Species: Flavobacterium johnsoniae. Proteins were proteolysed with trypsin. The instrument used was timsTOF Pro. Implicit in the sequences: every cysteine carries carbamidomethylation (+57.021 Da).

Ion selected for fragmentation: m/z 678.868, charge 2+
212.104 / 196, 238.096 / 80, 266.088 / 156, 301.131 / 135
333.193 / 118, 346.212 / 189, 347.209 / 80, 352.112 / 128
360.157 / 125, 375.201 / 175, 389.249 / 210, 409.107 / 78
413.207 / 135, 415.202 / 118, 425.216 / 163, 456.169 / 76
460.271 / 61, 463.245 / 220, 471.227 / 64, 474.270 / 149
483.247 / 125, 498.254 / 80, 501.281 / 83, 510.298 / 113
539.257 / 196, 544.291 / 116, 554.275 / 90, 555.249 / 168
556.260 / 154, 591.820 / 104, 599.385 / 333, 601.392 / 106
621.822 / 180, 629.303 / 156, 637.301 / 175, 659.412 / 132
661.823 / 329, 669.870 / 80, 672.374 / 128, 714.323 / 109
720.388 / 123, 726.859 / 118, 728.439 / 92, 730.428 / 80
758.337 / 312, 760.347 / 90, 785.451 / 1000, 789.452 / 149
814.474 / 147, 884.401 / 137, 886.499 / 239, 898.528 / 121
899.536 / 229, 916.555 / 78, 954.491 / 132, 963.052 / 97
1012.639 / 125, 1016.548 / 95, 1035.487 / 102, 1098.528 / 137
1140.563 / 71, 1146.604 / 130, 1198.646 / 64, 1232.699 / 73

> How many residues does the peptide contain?
Length: 12 residues.

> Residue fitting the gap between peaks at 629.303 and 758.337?
Taking the difference yields 129.034, in agreement with glutamate (E), residue mass 129.043.

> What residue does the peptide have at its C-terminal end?
R, arginine.

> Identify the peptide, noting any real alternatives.
1. GTWNLGEPILTR, probability 99%

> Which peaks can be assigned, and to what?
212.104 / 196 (n/a), 238.096 / 80 (n/a), 266.088 / 156 (n/a), 301.131 / 135 (n/a)
333.193 / 118 (n/a), 346.212 / 189 (n/a), 347.209 / 80 (n/a), 352.112 / 128 (n/a)
360.157 / 125 (n/a), 375.201 / 175 (n/a), 389.249 / 210 (y3+), 409.107 / 78 (n/a)
413.207 / 135 (n/a), 415.202 / 118 (n/a), 425.216 / 163 (n/a), 456.169 / 76 (n/a)
460.271 / 61 (n/a), 463.245 / 220 (n/a), 471.227 / 64 (n/a), 474.270 / 149 (n/a)
483.247 / 125 (n/a), 498.254 / 80 (n/a), 501.281 / 83 (n/a), 510.298 / 113 (n/a)
539.257 / 196 (n/a), 544.291 / 116 (n/a), 554.275 / 90 (b5-H2O+), 555.249 / 168 (b5-NH3+)
556.260 / 154 (n/a), 591.820 / 104 (n/a), 599.385 / 333 (y5+), 601.392 / 106 (n/a)
621.822 / 180 (n/a), 629.303 / 156 (b6+), 637.301 / 175 (n/a), 659.412 / 132 (n/a)
661.823 / 329 (n/a), 669.870 / 80 (precursor-H2O++), 672.374 / 128 (n/a), 714.323 / 109 (n/a)
720.388 / 123 (n/a), 726.859 / 118 (n/a), 728.439 / 92 (y6+), 730.428 / 80 (n/a)
758.337 / 312 (b7+), 760.347 / 90 (n/a), 785.451 / 1000 (y7+), 789.452 / 149 (n/a)
814.474 / 147 (n/a), 884.401 / 137 (n/a), 886.499 / 239 (n/a), 898.528 / 121 (y8+)
899.536 / 229 (n/a), 916.555 / 78 (n/a), 954.491 / 132 (n/a), 963.052 / 97 (n/a)
1012.639 / 125 (n/a), 1016.548 / 95 (n/a), 1035.487 / 102 (n/a), 1098.528 / 137 (n/a)
1140.563 / 71 (n/a), 1146.604 / 130 (n/a), 1198.646 / 64 (y10+), 1232.699 / 73 (n/a)

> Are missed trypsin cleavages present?
None present.

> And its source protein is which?
3,4-dihydroxy-2-butanone 4-phosphate synthase (ribB, A0A1M5Q283), residues 246 to 257.